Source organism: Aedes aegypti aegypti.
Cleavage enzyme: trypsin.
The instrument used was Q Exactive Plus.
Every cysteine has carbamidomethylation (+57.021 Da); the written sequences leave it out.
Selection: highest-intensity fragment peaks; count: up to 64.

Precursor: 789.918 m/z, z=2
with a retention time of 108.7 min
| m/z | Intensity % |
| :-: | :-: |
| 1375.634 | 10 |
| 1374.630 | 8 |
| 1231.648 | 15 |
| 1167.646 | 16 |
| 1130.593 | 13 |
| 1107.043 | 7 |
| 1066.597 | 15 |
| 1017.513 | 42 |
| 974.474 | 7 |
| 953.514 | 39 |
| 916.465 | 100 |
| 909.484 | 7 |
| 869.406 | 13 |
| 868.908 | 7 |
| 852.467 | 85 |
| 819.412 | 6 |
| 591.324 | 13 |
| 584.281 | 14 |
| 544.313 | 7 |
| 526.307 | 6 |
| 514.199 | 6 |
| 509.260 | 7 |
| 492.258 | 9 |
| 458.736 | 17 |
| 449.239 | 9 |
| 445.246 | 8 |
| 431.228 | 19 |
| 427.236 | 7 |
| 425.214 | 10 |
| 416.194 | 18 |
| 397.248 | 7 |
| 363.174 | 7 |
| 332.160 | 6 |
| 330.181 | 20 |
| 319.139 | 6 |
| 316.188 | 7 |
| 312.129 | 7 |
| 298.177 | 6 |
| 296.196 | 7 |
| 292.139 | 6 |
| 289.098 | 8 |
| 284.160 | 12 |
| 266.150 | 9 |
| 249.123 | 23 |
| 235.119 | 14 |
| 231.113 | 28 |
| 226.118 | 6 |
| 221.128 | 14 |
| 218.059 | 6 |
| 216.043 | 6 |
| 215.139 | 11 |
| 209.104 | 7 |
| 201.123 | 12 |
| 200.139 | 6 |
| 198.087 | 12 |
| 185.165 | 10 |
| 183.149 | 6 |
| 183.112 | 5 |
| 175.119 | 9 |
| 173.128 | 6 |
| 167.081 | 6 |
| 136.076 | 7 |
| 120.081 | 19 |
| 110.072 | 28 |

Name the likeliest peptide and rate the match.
{"FTVTLTPGM(+15.99)NNIVR": "99%"}

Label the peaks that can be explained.
120.081 = imm F, 175.119 = y(1), 221.128 = a(2), 231.113 = b(2)-H2O, 249.123 = b(2), 298.177 = internal TLT-H2O, 316.188 = internal TLT, 330.181 = b(3)-H2O, 431.228 = b(4)-H2O, 449.239 = b(4), 458.736 = y(8)++, 509.260 = y(9)++, 544.313 = b(5)-H2O, 819.412 = y(7), 852.467 = y(8)-CH4SO, 916.465 = y(8), 953.514 = y(9)-CH4SO, 1017.513 = y(9), 1066.597 = y(10)-CH4SO, 1130.593 = y(10), 1167.646 = y(11)-CH4SO, 1231.648 = y(11)

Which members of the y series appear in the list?
y1, y7, y8, y9, y10 and y11.

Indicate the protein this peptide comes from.
Prophenoloxidase 5 (PO5, Q0VIL8), residues 534 to 547 (other genes whose proteins hold it: 2).

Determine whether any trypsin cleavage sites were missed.
Zero.